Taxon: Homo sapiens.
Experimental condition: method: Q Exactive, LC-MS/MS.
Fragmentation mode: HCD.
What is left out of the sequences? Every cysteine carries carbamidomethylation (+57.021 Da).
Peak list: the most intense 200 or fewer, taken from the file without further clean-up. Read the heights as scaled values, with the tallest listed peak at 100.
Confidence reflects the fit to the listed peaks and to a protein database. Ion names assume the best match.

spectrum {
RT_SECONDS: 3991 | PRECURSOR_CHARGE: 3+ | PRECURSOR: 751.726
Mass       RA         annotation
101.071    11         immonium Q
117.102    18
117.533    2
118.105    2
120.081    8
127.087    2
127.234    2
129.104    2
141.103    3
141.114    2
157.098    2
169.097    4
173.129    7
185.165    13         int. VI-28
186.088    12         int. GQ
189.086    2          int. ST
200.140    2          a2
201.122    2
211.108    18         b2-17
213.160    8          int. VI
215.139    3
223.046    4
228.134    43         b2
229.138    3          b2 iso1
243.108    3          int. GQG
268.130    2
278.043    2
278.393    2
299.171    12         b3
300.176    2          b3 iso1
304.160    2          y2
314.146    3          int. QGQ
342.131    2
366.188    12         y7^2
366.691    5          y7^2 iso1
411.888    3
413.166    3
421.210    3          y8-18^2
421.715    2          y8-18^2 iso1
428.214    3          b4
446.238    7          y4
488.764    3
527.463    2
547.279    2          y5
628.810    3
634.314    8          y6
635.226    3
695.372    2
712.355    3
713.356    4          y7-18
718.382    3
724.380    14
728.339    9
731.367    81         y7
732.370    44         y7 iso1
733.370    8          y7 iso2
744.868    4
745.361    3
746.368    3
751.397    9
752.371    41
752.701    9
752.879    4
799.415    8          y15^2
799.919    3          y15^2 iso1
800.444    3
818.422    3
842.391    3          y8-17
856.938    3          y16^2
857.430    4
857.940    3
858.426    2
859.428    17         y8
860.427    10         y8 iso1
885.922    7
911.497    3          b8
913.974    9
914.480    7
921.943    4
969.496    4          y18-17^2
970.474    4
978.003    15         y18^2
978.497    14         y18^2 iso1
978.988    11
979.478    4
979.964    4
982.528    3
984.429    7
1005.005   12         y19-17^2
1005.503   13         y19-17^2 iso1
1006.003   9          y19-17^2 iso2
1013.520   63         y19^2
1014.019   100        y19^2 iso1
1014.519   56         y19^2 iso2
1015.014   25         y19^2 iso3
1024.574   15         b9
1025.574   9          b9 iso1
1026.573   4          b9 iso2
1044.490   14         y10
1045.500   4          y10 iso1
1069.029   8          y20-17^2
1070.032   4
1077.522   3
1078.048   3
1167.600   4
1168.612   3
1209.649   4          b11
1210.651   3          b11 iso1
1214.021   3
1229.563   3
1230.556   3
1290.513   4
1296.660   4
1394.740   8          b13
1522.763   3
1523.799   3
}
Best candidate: VQAEIDRVIGQGQQPSTAARE
Reliability: 0.99
Modified residues: none | Chemical formula: C93H157N31O34 | Cleavages seen: 14 of 20 | Protein's organism: Homo sapiens | Neutral mass: 2252.156 Da | Order taken from the database: V1-Q2, R7-V8, G10-Q11, G12-Q13, R20-E21